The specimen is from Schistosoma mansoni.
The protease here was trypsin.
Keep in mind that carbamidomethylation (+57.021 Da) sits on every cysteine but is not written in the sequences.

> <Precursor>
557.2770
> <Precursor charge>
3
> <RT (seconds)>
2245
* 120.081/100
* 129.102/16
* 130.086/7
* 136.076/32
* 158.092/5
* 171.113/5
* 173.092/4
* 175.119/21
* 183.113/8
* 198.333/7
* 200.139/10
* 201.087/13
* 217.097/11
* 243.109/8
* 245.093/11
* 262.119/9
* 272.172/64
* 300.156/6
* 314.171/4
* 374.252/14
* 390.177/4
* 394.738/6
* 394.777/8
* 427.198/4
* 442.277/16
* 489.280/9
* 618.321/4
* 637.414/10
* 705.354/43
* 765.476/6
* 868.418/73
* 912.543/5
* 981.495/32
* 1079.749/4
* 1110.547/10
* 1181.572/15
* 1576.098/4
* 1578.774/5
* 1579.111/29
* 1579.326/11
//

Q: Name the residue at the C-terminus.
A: Arginine (R).

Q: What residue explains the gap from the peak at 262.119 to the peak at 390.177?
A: Peak-to-peak difference 128.058; matches glutamine (Q), residue mass 128.059.

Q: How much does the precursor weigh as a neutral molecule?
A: 1668.809 Da, calculated as (m/z − 1.00728) × 3.

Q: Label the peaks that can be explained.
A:
m/z 120.081: imm F
m/z 868.418: y7
m/z 705.354: y6
m/z 136.076: imm Y
m/z 981.495: y8
m/z 175.119: y1
m/z 1181.572: y10
m/z 374.252: y3
m/z 201.087: int(AE)
m/z 245.093: b2-17
m/z 200.139: int(KA)
m/z 1110.547: y9
m/z 489.280: y4
m/z 262.119: b2
m/z 243.109: int(NQ)
m/z 300.156: int(VAE)
m/z 158.092: y1-17
m/z 171.113: int(VA)
m/z 390.177: b3
m/z 618.321: y5
m/z 173.092: int(AE-28)
m/z 314.171: int(AEI)

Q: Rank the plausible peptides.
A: FNQVAEIYSEDKAR
Probability: 0.99
Next best: -